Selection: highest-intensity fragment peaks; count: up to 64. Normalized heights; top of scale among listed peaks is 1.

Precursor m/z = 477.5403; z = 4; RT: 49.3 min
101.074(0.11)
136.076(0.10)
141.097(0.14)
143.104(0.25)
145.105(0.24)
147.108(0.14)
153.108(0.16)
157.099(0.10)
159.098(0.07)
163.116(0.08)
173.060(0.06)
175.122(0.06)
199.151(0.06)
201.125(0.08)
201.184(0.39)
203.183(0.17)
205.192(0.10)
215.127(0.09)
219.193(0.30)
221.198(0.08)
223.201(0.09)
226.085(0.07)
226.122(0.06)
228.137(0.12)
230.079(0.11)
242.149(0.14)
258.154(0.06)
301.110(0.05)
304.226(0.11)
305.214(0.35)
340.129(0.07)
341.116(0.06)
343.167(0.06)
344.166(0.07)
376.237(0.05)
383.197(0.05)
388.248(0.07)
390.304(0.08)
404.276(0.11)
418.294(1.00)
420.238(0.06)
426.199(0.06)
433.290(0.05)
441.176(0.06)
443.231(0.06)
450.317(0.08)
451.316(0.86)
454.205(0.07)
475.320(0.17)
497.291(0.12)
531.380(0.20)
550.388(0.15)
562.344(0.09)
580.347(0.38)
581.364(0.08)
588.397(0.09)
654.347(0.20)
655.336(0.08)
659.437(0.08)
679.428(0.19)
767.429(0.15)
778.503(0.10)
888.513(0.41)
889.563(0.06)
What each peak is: 451.316 (y1 +K[iTRAQ8plex]); 679.428 (y3 +VE); 778.503 (y4 +V); 418.294 (b1 +[iTRAQ8plex]-I); 531.380 (b2 +L); 659.437 (b3 +Q); 888.513 (b6 +DGG); 562.344 (y2-H2O); 390.304 (a1); 230.079 (internal DGG); 305.214 (whole tag)
Possible sequences:
- [iTRAQ8plex]-ILQDGGLQVVEK[iTRAQ8plex] (prob. 99%)
Formula: C71[13C]14H147N21[15N]2O25
Monoisotopic mass: 1906.1349 Da
Share of listed intensity explained: 37%
Backbone bonds with an ion: 7 of 11
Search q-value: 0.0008
Organism: Homo sapiens
Measured neutral mass: 1906.132 Da
Order not shown by the fragments: D4-G6, L7-Q8, V10-E11

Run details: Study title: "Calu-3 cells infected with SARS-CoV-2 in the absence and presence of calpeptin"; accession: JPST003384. The sample was sourced from Homo sapiens. Sample conditions: strain: Calu-3; material: cells. The protease here was trypsin. Mass spectrometer used: TripleTOF 5600.